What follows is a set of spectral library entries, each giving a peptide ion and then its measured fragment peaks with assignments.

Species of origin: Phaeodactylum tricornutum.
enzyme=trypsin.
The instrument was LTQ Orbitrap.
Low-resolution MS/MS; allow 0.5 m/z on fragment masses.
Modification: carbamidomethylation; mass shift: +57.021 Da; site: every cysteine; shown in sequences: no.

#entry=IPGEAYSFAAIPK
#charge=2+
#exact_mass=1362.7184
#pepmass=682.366
MZ;height;Ion
625.99;100;y12(2+)
1153.86;40;y11
896.74;31;y8
1007.77;30;b10
1120.63;29;b11
784.55;20;
244.19;19;y2
284.16;18;
967.78;17;y9
664.88;17;
646.52;14;y6
968.91;13;y9 M+1
672.82;12;
626.73;12;
733.73;12;y7
397.38;12;b4
1008.49;12;
647.42;11;
827.58;11;
894.29;10;
629.75;9;
1121.70;9;b11 M+1
897.70;9;y8 M+1
605.71;9;
1102.87;8;b11-H2O
616.97;8;
834.80;8;
885.27;8;
653.60;7;
490.94;7;
907.35;7;
478.53;7;
383.09;7;
1103.58;6;
355.07;6;
901.34;6;
813.64;5;
875.82;5;
823.36;5;
540.44;5;
1154.88;5;y11 M+1
892.26;5;
207.23;5;
472.12;5;
852.64;5;
750.02;5;
910.01;5;
990.67;4;
989.60;4;b10-H2O
652.16;4;
569.73;4;
568.72;4;
543.53;4;
962.57;4;
1091.77;4;
663.94;4;
687.62;4;
670.58;4;
226.19;4;
871.32;4;
598.52;4;
661.22;4;
816.81;4;
1315.96;4;
718.56;4;b7
630.92;3;
655.98;3;
1088.53;3;
657.42;3;
1096.67;3;
966.59;3;
916.01;3;
1097.82;3;
1205.85;3;
766.76;3;
611.62;3;
1126.75;3;
429.05;3;
417.12;3;
499.33;3;
649.64;3;
633.53;3;
926.67;3;
510.73;3;
428.36;3;
736.68;3;
974.38;3;
1054.67;3;
351.17;3;
622.49;3;
559.44;3;
800.77;3;
734.64;3;y7 M+1
468.33;3;b5
711.33;3;
855.98;3;
824.84;2;
1092.57;2;
879.16;2;
940.82;2;
$$$$
Probability: 99%

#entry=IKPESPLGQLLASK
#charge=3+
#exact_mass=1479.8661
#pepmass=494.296
MZ;height;Ion
620.42;100;y12(2+)
716.62;77;y7
531.43;30;y5
418.36;30;y4
621.13;26;
383.20;22;b7(2+)
305.29;21;y3
765.61;20;b7
369.33;20;
611.88;18;
463.77;18;y9(2+)
532.47;16;
659.55;15;y6
475.85;12;b9(2+)
684.68;11;y13(2+)
717.67;11;y7 M+1
411.84;9;b8(2+)
317.72;9;
589.09;9;b11(2+)
479.41;9;
637.55;9;
326.75;9;b6(2+)
314.27;8;
242.26;8;b2
350.54;8;
709.54;7;
524.26;7;
699.40;7;
442.43;7;
822.50;7;b8
766.71;6;b7 M+1
574.85;6;
616.20;6;
358.83;6;y7(2+)
467.10;5;
645.00;5;
622.61;5;
623.58;5;
468.57;5;
652.61;5;b6
935.30;5;
1048.67;5;
624.52;5;
507.55;5;y10(2+)
950.51;5;
227.04;5;
935.91;4;
420.40;4;
402.85;4;
524.99;4;
234.27;4;y2
312.74;4;
308.95;4;
477.55;4;
330.43;3;
369.94;3;
660.56;3;y6 M+1
694.33;3;
555.34;3;b5
667.98;3;b13(2+)
197.13;3;
580.37;3;
523.36;3;
464.48;3;
186.14;3;
462.11;3;
321.36;3;b3-H2O
484.61;3;
481.86;2;
750.73;2;
412.75;2;
539.31;2;
397.80;2;
668.62;2;
287.14;2;
520.80;2;
612.68;2;
551.80;2;
747.45;2;
560.92;2;
521.63;2;
571.59;2;
384.09;2;
427.45;2;
470.13;2;
918.75;2;
1119.73;2;
485.57;2;
367.27;2;
476.67;2;
482.55;2;
780.78;2;
409.57;2;
805.16;2;
518.70;2;
146.85;2;
691.70;2;
379.83;2;
536.70;2;
596.33;2;
$$$$
Probability: 99%

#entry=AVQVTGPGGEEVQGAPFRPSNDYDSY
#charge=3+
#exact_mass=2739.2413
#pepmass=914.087
MZ;height;Ion
1989.21;100;
1121.71;66;y21(2+)
1280.32;63;b25(2+)
891.34;63;b18(2+)
681.07;57;y11(2+)
1380.85;44;b15
1236.97;38;b24(2+)
745.05;37;y13(2+)
884.24;35;
980.47;35;
1360.65;34;y11
853.95;33;
1116.53;33;y9
1972.39;32;
1179.36;30;b23(2+)
888.32;27;
1697.06;27;
1162.98;27;
1507.97;25;
1968.13;23;
499.17;21;b5
1157.91;20;
809.40;20;
1378.69;18;
726.62;18;
1791.34;18;
1285.91;17;y24(2+)
768.93;17;
1488.81;16;y13
882.02;16;b18-H2O(2+)
1084.51;15;
942.66;15;
1172.04;15;y22(2+)
673.03;14;
580.32;14;
760.32;14;
1093.33;14;y20(2+)
1124.70;13;b12
1080.73;13;
893.28;13;
1342.74;13;
691.03;12;b15(2+)
1362.17;12;
1996.98;12;
993.84;12;
855.80;12;
759.63;11;
960.52;11;y8
1956.30;11;
1093.95;11;
858.08;11;
1153.43;11;
833.62;11;
897.27;10;
1031.02;10;b21-H2O(2+)
468.47;10;
1144.69;10;
794.67;10;
1031.63;9;
685.78;9;
433.22;9;
874.69;9;
1176.56;9;
801.27;9;
467.53;9;
1250.65;9;
1112.64;9;y21-H2O(2+)
556.29;8;b6
1310.09;8;
1493.07;8;
761.93;8;
1899.70;8;
1032.73;8;
1122.43;8;
774.13;8;
904.71;8;
895.57;8;
742.58;8;
1168.59;8;
1108.08;7;
1471.73;7;y13-NH3
1823.97;7;
987.50;7;y17(2+)
896.53;7;
758.73;7;
957.93;7;
1536.76;7;
660.67;7;
650.51;7;
1980.25;6;
1296.80;6;
1253.02;6;
850.49;6;
417.52;6;
1267.14;6;
597.16;6;
1237.85;6;
847.75;6;
831.97;6;
800.08;6;y14-H2O(2+)
$$$$
Probability: 99%

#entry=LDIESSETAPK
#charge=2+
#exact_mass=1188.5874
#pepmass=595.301
MZ;height;Ion
577.38;100;
848.39;73;y8
586.14;71;precursor-H2O(2+)
719.50;60;y7
961.77;47;y9
481.32;35;y9(2+)
573.41;33;
472.42;30;y9-H2O(2+)
471.61;27;
632.38;24;y6
928.80;19;
563.53;19;
558.32;19;b5
383.08;17;
493.93;16;
574.20;15;
487.83;14;
540.41;14;b5-H2O
768.64;13;
578.03;12;
789.40;12;
736.36;11;
629.55;11;
370.98;11;
414.18;10;
228.96;10;b2
411.61;9;
875.44;9;b8
545.64;9;
720.31;9;y7 M+1
568.52;9;
700.93;9;
912.59;9;
571.50;8;
849.36;8;y8 M+1
559.39;8;b5 M+1
244.37;8;y2
315.29;8;y3
526.01;8;
812.42;8;
363.52;7;
702.55;7;
564.91;7;
575.39;7;
174.19;7;
530.76;7;
775.37;7;
985.46;7;
1076.55;7;y10
998.53;7;
209.10;7;
630.50;7;
586.98;6;
872.59;6;
520.21;6;
415.73;6;
580.02;6;
556.52;6;
831.93;6;
842.29;6;
507.69;6;
510.24;6;
536.95;6;
496.30;6;
805.89;6;
492.13;5;
1068.35;5;
959.63;5;
857.53;5;b8-H2O
453.38;5;b4-H2O
298.20;5;
946.45;5;b9
615.90;5;
332.99;5;
493.19;5;
431.33;5;
534.45;5;
728.18;5;
727.38;5;
531.42;5;
683.42;5;
245.42;5;
784.49;4;
1020.60;4;
737.16;4;
443.47;4;
739.55;4;
899.71;4;
865.40;4;
944.62;4;y9-NH3
581.55;4;
528.76;4;
188.06;4;
232.37;4;
378.48;4;
384.26;4;
284.05;4;
759.26;4;
797.26;4;
418.32;4;
$$$$
Probability: 99%